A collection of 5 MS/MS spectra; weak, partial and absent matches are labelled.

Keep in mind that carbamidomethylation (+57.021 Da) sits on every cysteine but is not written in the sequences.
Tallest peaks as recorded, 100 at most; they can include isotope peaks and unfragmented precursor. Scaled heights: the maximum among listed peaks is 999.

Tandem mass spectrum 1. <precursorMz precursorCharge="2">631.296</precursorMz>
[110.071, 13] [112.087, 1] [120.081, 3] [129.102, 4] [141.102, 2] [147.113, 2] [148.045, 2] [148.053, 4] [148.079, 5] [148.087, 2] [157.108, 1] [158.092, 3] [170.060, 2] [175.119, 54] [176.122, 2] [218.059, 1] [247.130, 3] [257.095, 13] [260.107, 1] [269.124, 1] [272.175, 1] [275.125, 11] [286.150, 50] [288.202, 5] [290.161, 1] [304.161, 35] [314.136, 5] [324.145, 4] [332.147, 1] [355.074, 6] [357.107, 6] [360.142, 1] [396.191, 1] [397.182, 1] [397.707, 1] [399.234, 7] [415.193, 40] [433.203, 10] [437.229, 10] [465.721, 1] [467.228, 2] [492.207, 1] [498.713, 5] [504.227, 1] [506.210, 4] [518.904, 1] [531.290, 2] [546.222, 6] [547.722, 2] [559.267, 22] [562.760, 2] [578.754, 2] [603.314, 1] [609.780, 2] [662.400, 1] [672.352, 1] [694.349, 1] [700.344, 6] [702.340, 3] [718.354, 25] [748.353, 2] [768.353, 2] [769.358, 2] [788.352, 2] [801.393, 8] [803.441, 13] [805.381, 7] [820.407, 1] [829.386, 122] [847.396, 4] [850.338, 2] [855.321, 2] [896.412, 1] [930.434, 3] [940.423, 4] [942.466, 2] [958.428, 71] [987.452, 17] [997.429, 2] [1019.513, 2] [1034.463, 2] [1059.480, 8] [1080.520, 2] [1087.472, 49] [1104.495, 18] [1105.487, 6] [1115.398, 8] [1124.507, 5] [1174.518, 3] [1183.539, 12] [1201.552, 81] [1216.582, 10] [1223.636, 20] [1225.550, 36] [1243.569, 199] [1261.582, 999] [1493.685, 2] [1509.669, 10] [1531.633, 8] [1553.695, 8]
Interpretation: AGVLAHLEEER + a calcium ion in place of two protons (+37.947 Da) (site open)
Reliability: tentative
Runners-up: none
Measured neutral mass: 1260.577 Da
Matched peaks: 110.071 = H immonium, 112.087 = R-NH3 immonium, 157.108 = y1-H2O, 158.092 = y1-NH3, 175.119 = y1, 176.122 = y1 isotope, 286.150 = y2-H2O, 304.161 = y2, 415.193 = b8 2+, 433.203 = y3, 662.400 = b7, 801.393 = a8, 829.386 = b8, 850.338 = y6, 930.434 = a9, 940.423 = b9-H2O, 958.428 = b9, 1034.463 = y8, 1059.480 = a10, 1087.472 = b10, 1261.582 = prec

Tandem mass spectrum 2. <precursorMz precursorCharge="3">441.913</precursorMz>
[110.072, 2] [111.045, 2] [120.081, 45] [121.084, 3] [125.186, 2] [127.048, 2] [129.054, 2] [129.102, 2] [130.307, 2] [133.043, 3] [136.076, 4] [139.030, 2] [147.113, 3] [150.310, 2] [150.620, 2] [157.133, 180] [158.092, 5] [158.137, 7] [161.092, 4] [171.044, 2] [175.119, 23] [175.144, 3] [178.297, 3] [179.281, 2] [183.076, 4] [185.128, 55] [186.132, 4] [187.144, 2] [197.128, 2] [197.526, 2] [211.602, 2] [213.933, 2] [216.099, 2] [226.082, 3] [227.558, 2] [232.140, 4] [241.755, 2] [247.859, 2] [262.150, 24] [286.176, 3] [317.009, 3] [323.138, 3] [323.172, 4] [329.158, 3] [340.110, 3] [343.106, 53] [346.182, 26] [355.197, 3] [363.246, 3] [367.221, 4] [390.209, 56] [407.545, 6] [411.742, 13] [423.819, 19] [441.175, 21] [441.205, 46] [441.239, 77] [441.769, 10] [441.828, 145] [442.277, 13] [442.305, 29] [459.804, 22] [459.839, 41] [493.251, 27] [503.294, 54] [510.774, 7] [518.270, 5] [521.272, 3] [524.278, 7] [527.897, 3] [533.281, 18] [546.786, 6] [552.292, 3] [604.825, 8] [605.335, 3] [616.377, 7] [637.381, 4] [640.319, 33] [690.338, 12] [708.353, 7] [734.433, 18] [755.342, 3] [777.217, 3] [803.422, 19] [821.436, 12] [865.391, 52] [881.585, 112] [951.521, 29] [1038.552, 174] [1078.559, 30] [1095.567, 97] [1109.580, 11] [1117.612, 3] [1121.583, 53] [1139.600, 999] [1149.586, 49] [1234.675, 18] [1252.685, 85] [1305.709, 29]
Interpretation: ALTSEIALLQSR + a sodium ion in place of a proton (+21.982 Da) (site open)
Reliability: good
Runners-up: none
Protein match: Dolichyl-diphosphooligosaccharide--protein glycosyltransferase subunit 1 (RPN1, P04843)
Measured neutral mass: 1322.717 Da
Matched peaks: 157.133 = a2, 158.092 = y1-NH3, 158.137 = a2 isotope, 175.119 = y1, 185.128 = b2, 186.132 = b2 isotope, 216.099 = internal QS, 262.150 = y2, 286.176 = b3, 340.110 = internal TSE[Cation:Na], 355.197 = b4-H2O, 390.209 = y3, 503.294 = y4, 510.774 = y9-H2O 2+, 616.377 = y5, 690.338 = b7-H2O, 708.353 = b7, 803.422 = b8-H2O, 821.436 = b8, 951.521 = y8, 1038.552 = y9, 1121.583 = y10-H2O, 1139.600 = y10, 1234.675 = y11-H2O, 1252.685 = y11

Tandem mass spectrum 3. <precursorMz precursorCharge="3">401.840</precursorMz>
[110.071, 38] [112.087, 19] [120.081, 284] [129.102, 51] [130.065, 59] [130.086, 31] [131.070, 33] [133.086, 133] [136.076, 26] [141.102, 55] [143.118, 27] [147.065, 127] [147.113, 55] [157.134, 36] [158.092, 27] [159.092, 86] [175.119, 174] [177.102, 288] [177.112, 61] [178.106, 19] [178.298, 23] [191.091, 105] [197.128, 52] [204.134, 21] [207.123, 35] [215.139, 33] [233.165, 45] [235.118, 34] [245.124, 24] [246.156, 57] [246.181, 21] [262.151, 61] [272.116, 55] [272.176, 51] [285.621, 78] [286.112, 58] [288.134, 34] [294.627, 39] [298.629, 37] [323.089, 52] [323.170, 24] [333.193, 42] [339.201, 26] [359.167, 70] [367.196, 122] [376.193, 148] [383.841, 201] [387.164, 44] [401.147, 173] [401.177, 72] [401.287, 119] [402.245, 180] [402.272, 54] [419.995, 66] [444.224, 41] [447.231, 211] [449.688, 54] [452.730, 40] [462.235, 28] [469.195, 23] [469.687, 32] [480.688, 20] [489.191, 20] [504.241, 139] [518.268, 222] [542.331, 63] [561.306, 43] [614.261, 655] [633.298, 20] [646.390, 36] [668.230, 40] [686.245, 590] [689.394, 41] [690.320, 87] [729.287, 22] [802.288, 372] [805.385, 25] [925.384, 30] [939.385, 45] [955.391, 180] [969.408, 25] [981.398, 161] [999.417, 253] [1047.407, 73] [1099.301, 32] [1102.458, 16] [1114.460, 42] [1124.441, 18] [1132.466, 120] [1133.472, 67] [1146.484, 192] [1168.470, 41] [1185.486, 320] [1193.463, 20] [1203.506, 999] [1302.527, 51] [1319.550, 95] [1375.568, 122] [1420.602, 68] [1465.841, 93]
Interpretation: GFTLNDAANSR + a calcium ion in place of two protons (+37.947 Da) (site open)
Reliability: good
Runners-up: none
Protein match: Leucine-rich PPR motif-containing protein, mitochondrial (LRPPRC, P42704)
Measured neutral mass: 1202.498 Da
Matched peaks: 112.087 = R-NH3 immonium, 120.081 = F immonium, 158.092 = y1-NH3, 175.119 = y1, 177.102 = a2, 178.106 = a2 isotope, 245.124 = y2-NH3, 262.151 = y2, 288.134 = b3-H2O, 359.167 = y3-NH3, 376.193 = y3, 447.231 = y4, 449.688 = y8 2+, 518.268 = y5, 668.230 = b6-H2O, 686.245 = b6, 981.398 = y9-H2O, 999.417 = y9, 1146.484 = y10, 1203.506 = prec

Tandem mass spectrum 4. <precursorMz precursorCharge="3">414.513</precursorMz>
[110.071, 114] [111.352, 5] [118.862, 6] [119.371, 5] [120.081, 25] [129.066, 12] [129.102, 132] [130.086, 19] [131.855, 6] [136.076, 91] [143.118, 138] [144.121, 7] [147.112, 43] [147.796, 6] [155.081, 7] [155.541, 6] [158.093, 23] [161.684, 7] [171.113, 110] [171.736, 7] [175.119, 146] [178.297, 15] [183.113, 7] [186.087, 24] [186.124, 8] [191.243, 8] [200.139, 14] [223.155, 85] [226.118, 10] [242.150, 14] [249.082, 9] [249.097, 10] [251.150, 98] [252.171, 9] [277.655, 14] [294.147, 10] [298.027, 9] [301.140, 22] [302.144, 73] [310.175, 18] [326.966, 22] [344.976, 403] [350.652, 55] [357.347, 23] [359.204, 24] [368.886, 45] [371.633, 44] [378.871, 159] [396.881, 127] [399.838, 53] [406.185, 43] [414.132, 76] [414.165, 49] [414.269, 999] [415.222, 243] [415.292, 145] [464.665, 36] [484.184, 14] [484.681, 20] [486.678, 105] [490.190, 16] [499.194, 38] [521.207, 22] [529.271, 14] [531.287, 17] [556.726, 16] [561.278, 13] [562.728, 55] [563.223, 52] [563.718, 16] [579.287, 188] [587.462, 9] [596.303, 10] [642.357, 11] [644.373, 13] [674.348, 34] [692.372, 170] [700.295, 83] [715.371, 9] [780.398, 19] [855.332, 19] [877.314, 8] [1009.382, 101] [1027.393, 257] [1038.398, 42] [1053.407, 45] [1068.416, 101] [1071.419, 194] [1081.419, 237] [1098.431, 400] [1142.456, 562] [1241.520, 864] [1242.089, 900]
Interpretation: VAVTEGCQPSR with a calcium ion in place of two protons (+37.947 Da); the site is not settled
Reliability: good
Runners-up: none
Protein match: Filamin-B (FLNB, O75369)
Measured neutral mass: 1240.517 Da
Matched peaks: 143.118 = a2, 144.121 = a2 isotope, 158.093 = y1-NH3, 171.113 = b2, 175.119 = y1, 252.171 = b3-H2O, 359.204 = y3, 486.678 = y8 2+, 562.728 = y10-H2O 2+, 1053.407 = y9-H2O, 1071.419 = y9, 1142.456 = y10, 1241.520 = prec

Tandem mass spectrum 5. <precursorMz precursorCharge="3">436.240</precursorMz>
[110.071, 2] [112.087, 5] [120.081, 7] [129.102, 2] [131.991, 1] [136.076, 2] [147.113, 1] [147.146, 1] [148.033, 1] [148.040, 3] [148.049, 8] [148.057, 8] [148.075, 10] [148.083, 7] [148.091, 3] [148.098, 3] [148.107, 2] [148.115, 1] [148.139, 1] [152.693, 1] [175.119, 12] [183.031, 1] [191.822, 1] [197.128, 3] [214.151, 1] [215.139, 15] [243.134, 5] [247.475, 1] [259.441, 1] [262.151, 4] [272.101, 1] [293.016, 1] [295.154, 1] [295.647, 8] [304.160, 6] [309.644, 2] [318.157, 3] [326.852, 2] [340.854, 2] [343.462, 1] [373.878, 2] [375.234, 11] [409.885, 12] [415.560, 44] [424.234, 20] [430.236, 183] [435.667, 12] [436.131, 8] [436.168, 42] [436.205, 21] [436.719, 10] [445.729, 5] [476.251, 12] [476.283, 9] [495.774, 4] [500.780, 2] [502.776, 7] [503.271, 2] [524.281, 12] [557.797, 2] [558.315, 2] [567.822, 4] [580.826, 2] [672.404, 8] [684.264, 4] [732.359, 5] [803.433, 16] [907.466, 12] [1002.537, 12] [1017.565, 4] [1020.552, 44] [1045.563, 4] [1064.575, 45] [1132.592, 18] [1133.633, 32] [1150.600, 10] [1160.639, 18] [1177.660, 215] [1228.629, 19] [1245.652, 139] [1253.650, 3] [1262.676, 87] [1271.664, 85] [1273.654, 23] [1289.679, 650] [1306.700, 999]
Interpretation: unidentified
Measured neutral mass: 1305.698 Da

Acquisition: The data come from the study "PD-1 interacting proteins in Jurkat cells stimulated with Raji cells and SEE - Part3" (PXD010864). Material from Homo sapiens was analysed. Affinity purification-mass spectrometry of Twin-Strep-tagged PD-1 expressed in Jurkat T cells to define the PD-1 interactome after contact with Raji B cells, with or without PD-L1 and the superantigen SEE. Cells were lysed before or 2 and 5 min after contact, with untagged PD-1 Jurkat cells as specificity controls, in three biological replicates. The runs here are peak lists from data-dependent runs used for spectral library building. Peptides were generated by digestion with trypsin. Data were collected on Orbitrap Fusion Lumos. The software merged each recognised isotope cluster into one peak at charge 1.